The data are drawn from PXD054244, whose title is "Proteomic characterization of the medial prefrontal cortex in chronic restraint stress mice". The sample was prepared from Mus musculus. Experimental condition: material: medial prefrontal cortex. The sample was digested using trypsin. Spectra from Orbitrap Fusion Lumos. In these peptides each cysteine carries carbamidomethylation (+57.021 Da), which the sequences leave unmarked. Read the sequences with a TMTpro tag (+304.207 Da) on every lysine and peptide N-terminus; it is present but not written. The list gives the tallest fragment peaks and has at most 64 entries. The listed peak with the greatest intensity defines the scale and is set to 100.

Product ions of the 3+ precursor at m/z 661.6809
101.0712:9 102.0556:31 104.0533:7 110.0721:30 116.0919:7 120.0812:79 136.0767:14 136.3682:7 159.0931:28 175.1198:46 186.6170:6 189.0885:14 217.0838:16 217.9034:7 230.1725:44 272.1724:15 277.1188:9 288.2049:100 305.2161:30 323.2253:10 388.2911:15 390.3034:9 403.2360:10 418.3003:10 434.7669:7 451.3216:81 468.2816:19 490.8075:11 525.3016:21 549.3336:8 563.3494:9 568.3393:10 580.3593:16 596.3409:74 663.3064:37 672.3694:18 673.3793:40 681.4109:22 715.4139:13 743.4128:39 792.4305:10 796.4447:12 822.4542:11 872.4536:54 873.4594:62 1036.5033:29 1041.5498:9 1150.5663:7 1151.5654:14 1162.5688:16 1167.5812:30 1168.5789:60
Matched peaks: 451.3216 = y1 +K | 580.3593 = y2 +E | 681.4109 = y3 +T | 796.4447 = y4 +D | 468.2816 = b1 +Y | 525.3016 = b2 +G | 596.3409 = b3 +A | 743.4128 = b4 +F | 872.4536 = b5 +E | 563.3494 = y2-NH3 | 568.3393 = a3 | 715.4139 = a4 | 102.0556 = immonium E | 120.0812 = immonium F | 136.0767 = immonium Y | 305.2161 = intact tag
Peptide matches:
  YGAFEVSEDTEK: 99%
Calculated mass: 1982.0130 Da | Error: +4.0 ppm | Matched intensity: 41% | Cleavages seen: 9 of 11 | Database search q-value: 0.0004 | Source protein: WD repeat-containing protein 11 (Wdr11, Q8K1X1) | Protein's organism: Mus musculus